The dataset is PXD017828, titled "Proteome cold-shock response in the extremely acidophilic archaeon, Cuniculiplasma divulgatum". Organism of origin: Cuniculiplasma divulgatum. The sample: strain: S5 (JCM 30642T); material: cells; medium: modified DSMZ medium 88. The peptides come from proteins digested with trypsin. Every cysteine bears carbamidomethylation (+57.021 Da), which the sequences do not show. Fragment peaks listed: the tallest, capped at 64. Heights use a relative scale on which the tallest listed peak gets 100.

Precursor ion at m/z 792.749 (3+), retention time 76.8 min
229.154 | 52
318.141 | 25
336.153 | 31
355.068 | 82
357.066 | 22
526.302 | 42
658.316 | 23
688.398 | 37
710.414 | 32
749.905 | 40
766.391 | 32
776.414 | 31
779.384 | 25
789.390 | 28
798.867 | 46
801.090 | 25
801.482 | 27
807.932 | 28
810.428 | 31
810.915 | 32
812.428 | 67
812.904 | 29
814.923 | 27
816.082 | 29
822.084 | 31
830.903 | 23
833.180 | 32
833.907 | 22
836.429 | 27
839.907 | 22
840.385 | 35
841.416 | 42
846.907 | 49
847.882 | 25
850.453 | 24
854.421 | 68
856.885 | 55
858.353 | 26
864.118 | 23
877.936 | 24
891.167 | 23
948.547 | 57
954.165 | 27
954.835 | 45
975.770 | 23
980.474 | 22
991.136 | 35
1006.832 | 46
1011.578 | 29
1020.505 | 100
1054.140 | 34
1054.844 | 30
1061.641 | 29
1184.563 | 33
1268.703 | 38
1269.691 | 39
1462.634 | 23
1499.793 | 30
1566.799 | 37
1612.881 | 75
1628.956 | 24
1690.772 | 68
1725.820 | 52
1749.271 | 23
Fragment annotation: 688.398 [y7], 801.482 [y8], 948.547 [y9], 1061.641 [y10], 1184.563 [b12], 658.316 [b13(2+)], 229.154 [y2-17], 779.384 [b15-18(2+)], 836.429 [b16-17(2+)]
ID: AGPYSHSVIANSMIFLSGQLGVK
ID confidence: weak